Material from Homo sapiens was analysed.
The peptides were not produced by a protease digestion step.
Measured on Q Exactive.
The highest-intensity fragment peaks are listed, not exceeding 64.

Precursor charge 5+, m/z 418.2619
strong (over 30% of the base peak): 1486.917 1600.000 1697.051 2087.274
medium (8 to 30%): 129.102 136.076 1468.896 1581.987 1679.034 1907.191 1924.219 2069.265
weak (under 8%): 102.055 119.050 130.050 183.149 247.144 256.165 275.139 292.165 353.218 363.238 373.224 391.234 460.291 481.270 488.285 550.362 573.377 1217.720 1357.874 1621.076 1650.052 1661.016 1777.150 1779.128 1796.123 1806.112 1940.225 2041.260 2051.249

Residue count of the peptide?
Residues: 17.

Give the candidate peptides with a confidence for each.
YKVPLIRKKSLRRTLSE
Match confidence: confident, 99%

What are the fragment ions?
- immonium E, 102.055
- y1-H2O, 130.050
- immonium Y, 136.076
- b2-NH3, 275.139
- b2, 292.165
- a3, 363.238
- b3-H2O, 373.224
- b3, 391.234
- a4, 460.291
- y8++, 481.270
- b4, 488.285
- y12-H2O, 1468.896
- y12, 1486.917
- y13-H2O, 1581.987
- y13, 1600.000
- y14-H2O, 1679.034
- y14, 1697.051
- y15, 1796.123
- y16-NH3, 1907.191
- y16, 1924.219
- b16, 1940.225
- p, 2087.274

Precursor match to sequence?
Calculated m/z: 418.2621; error: -0.4 ppm.

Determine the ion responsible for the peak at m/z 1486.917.
m/z 1486.917: y12, the last 12 residues (IRKKSLRRTLSE), charge 1+.

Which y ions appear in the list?
y8, y12, y13, y14, y15 and y16.